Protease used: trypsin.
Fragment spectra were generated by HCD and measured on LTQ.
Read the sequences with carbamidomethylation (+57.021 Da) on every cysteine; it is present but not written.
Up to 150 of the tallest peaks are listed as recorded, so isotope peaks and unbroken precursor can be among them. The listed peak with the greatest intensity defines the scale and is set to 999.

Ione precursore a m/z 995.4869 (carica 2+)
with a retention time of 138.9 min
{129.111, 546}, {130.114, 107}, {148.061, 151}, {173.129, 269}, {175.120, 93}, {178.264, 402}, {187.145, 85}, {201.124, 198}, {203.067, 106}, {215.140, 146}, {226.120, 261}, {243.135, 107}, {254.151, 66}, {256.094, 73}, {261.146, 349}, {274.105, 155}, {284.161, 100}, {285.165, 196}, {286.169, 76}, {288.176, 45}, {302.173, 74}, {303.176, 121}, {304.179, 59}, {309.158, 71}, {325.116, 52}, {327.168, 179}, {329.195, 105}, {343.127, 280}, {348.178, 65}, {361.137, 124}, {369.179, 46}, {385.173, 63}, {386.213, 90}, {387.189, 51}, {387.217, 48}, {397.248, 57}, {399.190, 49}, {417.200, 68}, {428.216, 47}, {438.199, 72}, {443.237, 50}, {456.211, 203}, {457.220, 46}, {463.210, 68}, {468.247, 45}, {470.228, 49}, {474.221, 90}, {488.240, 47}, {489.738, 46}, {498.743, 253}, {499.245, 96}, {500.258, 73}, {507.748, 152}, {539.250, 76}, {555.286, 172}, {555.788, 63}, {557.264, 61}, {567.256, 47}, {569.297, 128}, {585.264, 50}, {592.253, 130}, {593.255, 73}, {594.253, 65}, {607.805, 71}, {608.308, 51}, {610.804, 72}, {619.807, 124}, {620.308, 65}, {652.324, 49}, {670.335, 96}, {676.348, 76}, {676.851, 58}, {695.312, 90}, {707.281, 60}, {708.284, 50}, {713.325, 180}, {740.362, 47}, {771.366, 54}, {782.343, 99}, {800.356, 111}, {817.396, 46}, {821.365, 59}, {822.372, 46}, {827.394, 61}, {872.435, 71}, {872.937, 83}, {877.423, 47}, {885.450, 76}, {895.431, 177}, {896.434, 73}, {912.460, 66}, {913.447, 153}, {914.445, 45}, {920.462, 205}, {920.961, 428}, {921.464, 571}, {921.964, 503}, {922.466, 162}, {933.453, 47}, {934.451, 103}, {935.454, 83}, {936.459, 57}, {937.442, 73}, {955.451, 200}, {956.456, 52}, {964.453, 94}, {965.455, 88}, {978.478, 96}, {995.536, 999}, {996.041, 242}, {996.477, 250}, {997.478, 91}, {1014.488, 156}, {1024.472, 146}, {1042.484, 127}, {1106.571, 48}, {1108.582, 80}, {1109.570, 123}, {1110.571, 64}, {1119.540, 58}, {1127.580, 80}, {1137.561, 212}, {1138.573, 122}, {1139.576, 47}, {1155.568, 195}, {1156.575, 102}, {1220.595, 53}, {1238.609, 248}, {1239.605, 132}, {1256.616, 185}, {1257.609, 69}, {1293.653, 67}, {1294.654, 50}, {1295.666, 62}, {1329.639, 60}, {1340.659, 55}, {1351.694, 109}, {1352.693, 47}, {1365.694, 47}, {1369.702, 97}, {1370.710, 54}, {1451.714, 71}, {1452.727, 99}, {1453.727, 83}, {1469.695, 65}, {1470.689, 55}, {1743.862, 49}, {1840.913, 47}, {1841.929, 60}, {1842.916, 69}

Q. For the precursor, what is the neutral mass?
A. 1988.959 Da = 2 × (m/z − 1.00728).

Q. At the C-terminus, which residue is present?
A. Glutamate (E)

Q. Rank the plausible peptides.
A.
  LEPQTGGGSGASITISDASIE | 0.99

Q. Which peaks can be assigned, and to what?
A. 261.15 [y2] | 1238.61 [b14-18] | 1137.56 [b13-18] | 456.21 [EPQT internal] | 955.45 [b11] | 1155.57 [b13] | 1256.62 [b14] | 327.17 [PQT internal] | 1014.49 [a12] | 274.11 [SDA internal] | 148.06 [y1] | 1024.47 [b12-18] | 215.14 [a2] | 1239.61 [b14-18 M+1] | 569.30 [b5] | 1042.48 [b12] | 361.14 [SDAS internal] | 1138.57 [b13-18 M+1] | 1351.69 [b15-18] | 243.14 [b2] | 1156.58 [b13 M+1] | 284.16 [SIT-18 internal] | 1369.70 [b15] | 1127.58 [a13] | 302.17 [SIT internal] | 937.44 [b11-18] | 256.09 [SDA-18 internal] | 309.16 [PQT-18 internal] | 1257.61 [b14 M+1] | 417.20 [TISD internal] | 348.18 [y3] | 827.39 [b9] | 1370.71 [b15 M+1] | 956.46 [b11 M+1] | 387.19 [ISDA internal] | 1106.57 [y11] | 1139.58 [b13-18 M+2] | 1352.69 [b15-18 M+1] | 740.36 [b8] | 817.40 [y8-18] | 468.25 [b4]